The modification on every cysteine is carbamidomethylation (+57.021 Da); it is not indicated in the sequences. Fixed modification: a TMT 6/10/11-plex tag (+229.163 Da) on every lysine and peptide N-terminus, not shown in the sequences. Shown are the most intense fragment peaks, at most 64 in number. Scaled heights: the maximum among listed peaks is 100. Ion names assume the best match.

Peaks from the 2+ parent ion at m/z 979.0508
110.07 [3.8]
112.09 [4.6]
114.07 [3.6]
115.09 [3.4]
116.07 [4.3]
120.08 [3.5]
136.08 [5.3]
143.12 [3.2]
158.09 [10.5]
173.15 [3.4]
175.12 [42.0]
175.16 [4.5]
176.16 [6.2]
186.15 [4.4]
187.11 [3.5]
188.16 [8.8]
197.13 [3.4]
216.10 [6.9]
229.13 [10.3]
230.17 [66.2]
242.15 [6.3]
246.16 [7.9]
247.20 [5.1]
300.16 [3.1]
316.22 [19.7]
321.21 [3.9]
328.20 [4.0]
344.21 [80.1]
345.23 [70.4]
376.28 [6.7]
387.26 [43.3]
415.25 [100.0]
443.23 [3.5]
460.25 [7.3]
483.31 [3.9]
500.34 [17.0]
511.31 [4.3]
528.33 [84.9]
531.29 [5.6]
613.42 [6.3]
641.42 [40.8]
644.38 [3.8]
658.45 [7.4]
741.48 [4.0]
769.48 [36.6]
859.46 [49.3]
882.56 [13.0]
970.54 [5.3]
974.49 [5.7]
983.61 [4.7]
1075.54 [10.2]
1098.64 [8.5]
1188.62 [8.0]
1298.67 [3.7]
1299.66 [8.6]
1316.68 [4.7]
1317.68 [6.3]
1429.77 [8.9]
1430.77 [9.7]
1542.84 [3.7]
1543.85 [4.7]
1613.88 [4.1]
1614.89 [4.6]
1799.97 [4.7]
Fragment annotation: b2 415.25, b3 528.33, b1 344.21, y3 345.23, whole tag 230.17, y8 859.46, a2 387.26, y1 175.12, b4 641.42, b5 769.48, a1 316.22, a3 500.34, b6 882.56, y1-NH3 158.09, y2-NH3 229.13, y10 1075.54, y13 M+1 1430.77, y13 1429.77, y12-NH3 1299.66, b8 1098.64, y11 1188.62, y2 246.16, y4 460.25, int(SQ) 216.10, a4 613.42, y12 M+1 1317.68, int(LQ) 242.15, y9 974.49, y5 531.29, prec-NH3^2+ 970.54, y14 M+1 1543.85, y12 1316.68, b7 983.61, Imm-R-NH3 112.09, y15 M+1 1614.89, b3-NH3 511.31, y15 1613.88, a5 741.48, y3-NH3 328.20, y12-H2O 1298.67, y14 1542.84, y4-NH3 443.23, int(IAD) 300.16
Potential peptides:
* NALLQLTDSQIADVAR (0.99)
Elemental formula: C81[13C]4H146N23[15N]O28; Theoretical neutral mass: 1956.0843 Da; Intensity explained: 90%; Bonds covered: 13 of 15; Organism: Mus musculus; Neutral mass: 1956.087 Da

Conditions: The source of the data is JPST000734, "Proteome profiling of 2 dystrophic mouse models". The material is from Mus musculus. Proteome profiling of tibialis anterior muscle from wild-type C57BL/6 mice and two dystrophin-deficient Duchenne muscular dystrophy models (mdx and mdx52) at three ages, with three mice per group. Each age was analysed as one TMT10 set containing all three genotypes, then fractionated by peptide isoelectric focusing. Sample conditions: strain: C57BL/6 background; material: tibialis anterior muscle; health: mixed: healthy and Duchenne muscular dystrophy models; multiplexed genotypes: wild type, mdx, mdx52 (3 mice each); fraction: IEF fraction 25. enzyme=trypsin. The mass spectrometer used was Q Exactive, with HCD as the fragmentation method.